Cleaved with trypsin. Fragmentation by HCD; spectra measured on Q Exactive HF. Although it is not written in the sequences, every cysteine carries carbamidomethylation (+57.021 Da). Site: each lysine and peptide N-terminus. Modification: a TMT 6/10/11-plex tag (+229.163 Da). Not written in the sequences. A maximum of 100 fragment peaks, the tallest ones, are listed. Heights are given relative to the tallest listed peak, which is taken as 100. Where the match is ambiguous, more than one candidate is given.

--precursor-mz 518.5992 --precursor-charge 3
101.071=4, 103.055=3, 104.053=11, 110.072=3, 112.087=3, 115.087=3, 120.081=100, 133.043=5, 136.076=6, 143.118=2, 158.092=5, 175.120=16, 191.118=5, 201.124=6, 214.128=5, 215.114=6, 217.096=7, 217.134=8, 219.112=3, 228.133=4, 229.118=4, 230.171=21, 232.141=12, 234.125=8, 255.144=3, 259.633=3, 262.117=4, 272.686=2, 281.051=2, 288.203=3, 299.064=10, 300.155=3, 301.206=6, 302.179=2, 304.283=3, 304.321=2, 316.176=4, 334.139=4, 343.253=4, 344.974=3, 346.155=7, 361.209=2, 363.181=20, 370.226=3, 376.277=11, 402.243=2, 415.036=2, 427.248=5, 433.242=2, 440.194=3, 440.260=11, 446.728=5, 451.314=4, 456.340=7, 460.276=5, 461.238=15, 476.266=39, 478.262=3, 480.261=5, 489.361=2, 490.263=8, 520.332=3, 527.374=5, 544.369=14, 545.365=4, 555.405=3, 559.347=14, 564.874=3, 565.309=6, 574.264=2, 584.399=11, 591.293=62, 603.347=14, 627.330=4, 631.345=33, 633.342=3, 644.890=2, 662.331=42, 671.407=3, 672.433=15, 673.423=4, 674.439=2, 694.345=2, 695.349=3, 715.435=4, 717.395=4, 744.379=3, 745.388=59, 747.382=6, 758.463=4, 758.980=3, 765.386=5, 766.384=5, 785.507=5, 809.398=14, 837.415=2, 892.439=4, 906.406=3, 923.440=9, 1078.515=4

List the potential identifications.
1. ACGLNFADLMGR [confident]

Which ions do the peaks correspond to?
mz,ion
104.05,imm. M
112.09,imm. R-NH3
120.08,imm. F
133.04,imm. C(cam)
158.09,y1-NH3
175.12,y1
191.12,int(FA-CO)
201.12,int(DL-CO)
215.11,y2-NH3
219.11,int(FA)
228.13,int(LN)
229.12,int(DL)
230.17,intact tag
232.14,y2
234.13,int(NF-CO)
262.12,int(NF)
300.16,int(ADL)
301.21,b1
334.14,int(FAD)
346.16,y3-NH3
363.18,y3
433.24,a2
461.24,b2
476.27,y4
490.26,a3
574.26,y5-NH3
591.29,y5
603.35,a4
631.35,b4
662.33,y6
717.40,a5
745.39,b5
809.40,y7
923.44,y8
1078.52,b8

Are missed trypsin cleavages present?
The peptide contains none.

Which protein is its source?
Synaptic vesicle membrane protein VAT-1 homolog (Vat1, Q3MIE4), residues 96 to 107.

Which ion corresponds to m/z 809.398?
That's y7 at m/z 809.398, in other words the last 7 residues (FADLMGR), charge 1+.